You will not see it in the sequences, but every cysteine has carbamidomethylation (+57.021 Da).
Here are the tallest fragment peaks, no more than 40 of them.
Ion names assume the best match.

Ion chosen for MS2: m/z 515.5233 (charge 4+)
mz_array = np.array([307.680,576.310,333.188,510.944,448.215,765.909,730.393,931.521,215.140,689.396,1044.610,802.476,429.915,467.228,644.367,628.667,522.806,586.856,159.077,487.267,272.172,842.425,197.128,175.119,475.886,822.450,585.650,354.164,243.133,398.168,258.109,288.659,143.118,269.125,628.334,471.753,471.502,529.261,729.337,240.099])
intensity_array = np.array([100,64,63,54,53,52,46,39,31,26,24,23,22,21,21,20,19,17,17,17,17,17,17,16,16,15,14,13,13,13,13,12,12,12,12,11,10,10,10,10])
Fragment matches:
175.119  y1+
333.188  y3+
448.215  y4+
576.310  y5+
288.659  y5++
689.396  y6+
802.476  y7+
931.521  y8+
1044.610  y9+
522.806  y9++
586.856  y10++
644.367  y11++
429.915  y11+++
730.393  y13++
487.267  y13+++
765.909  y14++
510.944  y14+++
822.450  y15++
159.077  b2+
529.261  b5+
269.125  b3-H2O+
398.168  b4-H2O+
215.140  internal-EI-CO
240.099  internal-QE-H2O
243.133  internal-EI
258.109  internal-QE
Top hit: GTQEIAGDDKIELIKDGTR (confidence 99%)
Modified residues: none
Calculated monoisotopic mass: 2058.0593 Da
Mass error: +2.3 ppm
Bonds covered: 14 of 18

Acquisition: Organism: Sus scrofa domesticus. Sample conditions: material: decellularized heart extracellular matrix hydrogel. Cleavage enzyme: trypsin. Instrument = Q Exactive HF; fragmentation = HCD.